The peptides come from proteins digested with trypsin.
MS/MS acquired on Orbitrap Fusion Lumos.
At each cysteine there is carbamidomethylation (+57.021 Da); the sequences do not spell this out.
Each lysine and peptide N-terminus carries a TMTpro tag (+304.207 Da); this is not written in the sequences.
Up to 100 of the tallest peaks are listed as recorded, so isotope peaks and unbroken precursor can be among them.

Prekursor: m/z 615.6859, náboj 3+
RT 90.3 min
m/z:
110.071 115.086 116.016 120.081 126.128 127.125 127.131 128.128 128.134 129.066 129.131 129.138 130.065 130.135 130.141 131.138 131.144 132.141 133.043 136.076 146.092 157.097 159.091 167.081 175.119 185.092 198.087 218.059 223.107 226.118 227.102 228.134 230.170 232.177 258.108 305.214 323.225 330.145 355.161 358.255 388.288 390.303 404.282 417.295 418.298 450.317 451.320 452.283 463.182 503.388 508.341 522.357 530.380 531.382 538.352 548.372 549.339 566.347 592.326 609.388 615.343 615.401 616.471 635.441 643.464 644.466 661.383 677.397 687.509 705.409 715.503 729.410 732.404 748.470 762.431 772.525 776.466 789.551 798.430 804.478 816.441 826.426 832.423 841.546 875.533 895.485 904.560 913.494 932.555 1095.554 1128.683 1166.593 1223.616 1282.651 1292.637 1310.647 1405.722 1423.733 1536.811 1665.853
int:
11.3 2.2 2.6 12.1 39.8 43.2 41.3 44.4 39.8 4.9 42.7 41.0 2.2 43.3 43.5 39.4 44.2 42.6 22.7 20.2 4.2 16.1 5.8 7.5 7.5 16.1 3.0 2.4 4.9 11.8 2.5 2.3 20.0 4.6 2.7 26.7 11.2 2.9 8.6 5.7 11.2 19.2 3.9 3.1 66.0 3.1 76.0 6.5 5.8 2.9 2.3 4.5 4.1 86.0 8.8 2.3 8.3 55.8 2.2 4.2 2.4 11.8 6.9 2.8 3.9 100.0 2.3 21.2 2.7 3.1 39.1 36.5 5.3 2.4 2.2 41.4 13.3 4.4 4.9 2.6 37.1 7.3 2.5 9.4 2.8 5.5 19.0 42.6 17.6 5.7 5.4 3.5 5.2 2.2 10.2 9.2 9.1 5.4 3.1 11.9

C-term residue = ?
Lysine, i.e. K.

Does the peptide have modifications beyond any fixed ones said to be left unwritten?
No modifications to list.

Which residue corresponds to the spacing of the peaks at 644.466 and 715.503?
Measured gap 71.037 versus residue mass 71.037: a match to alanine (A).

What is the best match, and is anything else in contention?
ILLAGCPSYDK
ID confidence: 99%

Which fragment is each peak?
[(451.320, "y_1"), (566.347, "y_2"), (729.410, "y_3"), (816.441, "y_4"), (913.494, "y_5"), (418.298, "b_1"), (531.382, "b_2"), (644.466, "b_3"), (715.503, "b_4"), (772.525, "b_5"), (932.555, "b_6"), (798.430, "y_4-H2O"), (895.485, "y_5-H2O"), (390.303, "a_1"), (503.388, "a_2"), (687.509, "a_4"), (904.560, "a_6"), (129.066, "internal AG"), (157.097, "internal PS-CO"), (167.081, "internal PS-H2O"), (185.092, "internal PS"), (218.059, "internal GC"), (463.182, "internal PSYD"), (133.043, "imm. C(cam)"), (136.076, "imm. Y"), (305.214, "tag ion"), (126.128, "reporter"), (127.125, "reporter"), (127.131, "reporter"), (128.128, "reporter"), (128.134, "reporter"), (129.131, "reporter"), (129.138, "reporter"), (130.135, "reporter"), (130.141, "reporter"), (131.138, "reporter"), (131.144, "reporter"), (132.141, "reporter")]

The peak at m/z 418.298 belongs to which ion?
m/z 418.298 is labelled b_1, which refers to the first residue (I), charge 1+.

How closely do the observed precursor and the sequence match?
Compared with the calculated m/z (615.6860), the error amounts to -0.2 ppm.

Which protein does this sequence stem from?
Bifunctional UDP-N-acetylglucosamine 2-epimerase/N-acetylmannosamine kinase (Gne, Q91WG8), residues 178 to 188.

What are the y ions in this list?
y1, y2, y3, y4 and y5.